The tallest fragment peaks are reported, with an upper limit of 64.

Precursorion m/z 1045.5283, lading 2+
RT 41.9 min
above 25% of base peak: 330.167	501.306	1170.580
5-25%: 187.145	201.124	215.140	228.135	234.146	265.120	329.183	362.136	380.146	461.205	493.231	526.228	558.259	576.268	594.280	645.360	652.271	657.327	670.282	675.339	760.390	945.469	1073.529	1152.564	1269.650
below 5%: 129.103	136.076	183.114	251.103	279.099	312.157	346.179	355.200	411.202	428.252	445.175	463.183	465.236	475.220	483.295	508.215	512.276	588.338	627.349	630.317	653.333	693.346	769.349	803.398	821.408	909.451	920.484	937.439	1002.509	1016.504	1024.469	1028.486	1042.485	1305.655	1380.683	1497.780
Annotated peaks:
234.146	y_2 +SK
501.306	y_5 +PGL
588.338	y_6 +S
645.360	y_7 +G
760.390	y_8 +D
945.469	y_10 +GQ
1016.504	y_11 +A
1073.529	y_12 +G
1170.580	y_13 +P
1269.650	y_14 +V
215.140	b_2 +TL
330.167	b_3 +D
493.231	b_4 +Y
594.280	b_5 +T
693.346	b_6 +V
821.408	b_7 +Q
920.484	b_8 +V
129.103	y_1-H2O
483.295	y_5-H2O
627.349	y_7-H2O
1152.564	y_13-H2O
1380.683	y_15-NH3
312.157	b_3-H2O
475.220	b_4-H2O
576.268	b_5-H2O
675.339	b_6-H2O
803.398	b_7-H2O
187.145	a_2
465.236	a_4
183.114	internal TV-H2O
201.124	internal TV
228.135	internal VQ
251.103	internal DY-CO
265.120	internal YT
279.099	internal DY
329.183	internal TVQ
355.200	internal SPGL
362.136	internal DYT-H2O
380.146	internal DYT
411.202	internal PGAGQ
428.252	internal TVQV
526.228	internal PGAGQD
136.076	immonium Y
Assignment: TLDYTVQVPGAGQDGSPGLSK
Match confidence: 99%
Alternatives: none close
Calculated monoisotopic mass: 2089.0328 Da; Error: +4.4 ppm; Share of listed intensity explained: 80%; Protein's organism: Homo sapiens

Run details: Organism of origin: Homo sapiens. The sample: clinical group: histologically normal; time: adult; material: liver; extract: basic reversed-phase peptide fractionation; method: basic reversed-phase fractionation, LTQ Orbitrap Velos; fraction: 07. Fragmentation by HCD.